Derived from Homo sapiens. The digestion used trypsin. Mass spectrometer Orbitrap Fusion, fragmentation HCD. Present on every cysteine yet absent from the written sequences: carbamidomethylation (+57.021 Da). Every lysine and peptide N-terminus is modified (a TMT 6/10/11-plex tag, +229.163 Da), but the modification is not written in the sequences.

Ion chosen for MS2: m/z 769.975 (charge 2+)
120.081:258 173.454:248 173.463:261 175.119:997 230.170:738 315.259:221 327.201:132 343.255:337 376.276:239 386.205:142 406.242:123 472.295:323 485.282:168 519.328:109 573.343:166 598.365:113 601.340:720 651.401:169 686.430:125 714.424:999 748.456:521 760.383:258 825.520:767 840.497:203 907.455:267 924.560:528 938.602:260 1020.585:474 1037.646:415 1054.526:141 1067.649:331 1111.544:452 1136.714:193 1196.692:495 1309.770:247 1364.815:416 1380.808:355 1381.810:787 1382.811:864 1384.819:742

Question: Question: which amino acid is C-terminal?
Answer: Arginine, R.

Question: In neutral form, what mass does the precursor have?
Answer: 1537.935 Da, which is the difference m/z − 1.00728 multiplied by 2.

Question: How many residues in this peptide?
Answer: 11 amino acid residues.

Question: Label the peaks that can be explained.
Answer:
y1 +R 175.119
y7 825.520
y8 +I 938.602
y9 +E 1067.649
y10 +E 1196.692
b1 +L 343.255
b2 +E 472.295
b3 +E 601.340
b4 +I 714.424
b6 +PL 924.560
b7 +L 1037.646
b8 +V 1136.714
b10 +LD 1364.815
y3-NH3 386.205
a1 315.259
a3 573.343
a4 686.430
tag ion 230.170

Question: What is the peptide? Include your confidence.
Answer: LEEIPLLVLDR (99%)